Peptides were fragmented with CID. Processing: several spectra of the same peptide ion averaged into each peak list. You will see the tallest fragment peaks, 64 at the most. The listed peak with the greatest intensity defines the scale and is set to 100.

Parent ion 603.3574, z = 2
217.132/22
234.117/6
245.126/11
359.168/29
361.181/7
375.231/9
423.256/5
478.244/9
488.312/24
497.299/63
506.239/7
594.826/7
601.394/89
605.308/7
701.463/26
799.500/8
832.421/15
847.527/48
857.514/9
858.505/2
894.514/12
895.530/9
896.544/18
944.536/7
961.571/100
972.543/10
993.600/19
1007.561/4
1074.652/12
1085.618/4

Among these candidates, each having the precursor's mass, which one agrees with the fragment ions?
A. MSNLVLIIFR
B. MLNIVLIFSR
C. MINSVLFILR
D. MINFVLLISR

D
b and y ions that find a matching peak: 1 for A, 6 for B, 5 for C and 11 for D.

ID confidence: 99%
Peak identities: y3 = 375.231; y4 = 488.312; y5 = 601.394; y7 = 847.527; y8 = 961.571; y9 = 1074.652; b2 = 245.126; b3 = 359.168; b4 = 506.239; b5 = 605.308; b8 = 944.536; a2 = 217.132; a4 = 478.244; precursor-NH3++ = 594.826; internal-NFV = 361.181